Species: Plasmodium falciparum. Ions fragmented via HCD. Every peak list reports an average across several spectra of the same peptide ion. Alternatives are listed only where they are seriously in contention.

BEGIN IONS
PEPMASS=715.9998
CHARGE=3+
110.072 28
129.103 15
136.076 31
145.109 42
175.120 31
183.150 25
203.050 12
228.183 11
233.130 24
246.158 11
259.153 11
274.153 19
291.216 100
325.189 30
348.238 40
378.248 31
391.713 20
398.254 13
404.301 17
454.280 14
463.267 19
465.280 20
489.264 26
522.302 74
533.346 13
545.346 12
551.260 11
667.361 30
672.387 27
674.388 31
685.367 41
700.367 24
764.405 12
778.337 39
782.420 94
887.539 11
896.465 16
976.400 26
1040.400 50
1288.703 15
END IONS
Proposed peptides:
- [iTRAQ4plex]-DTSTNDM[Oxidation]DPLNPYGSSK[iTRAQ4plex] | 99%
Calculated mass: 2144.9776 Da
Intensity explained: 59%
Bonds covered: 9 of 16
Order not shown by the fragments: D1-D6, M7-D8, P9-L10
Fragment matches: 136.08 -> imm(Y), 145.11 -> intact tag, 291.22 -> y1, 325.19 -> int PLN, 378.25 -> y2, 391.71 -> y6^2, 465.28 -> y3, 522.30 -> y4, 667.36 -> y5-H2O, 685.37 -> y5, 764.41 -> y6-H2O, 778.34 -> b6, 782.42 -> y6, 896.47 -> y7, 976.40 -> b8-CH4SO, 1040.40 -> b8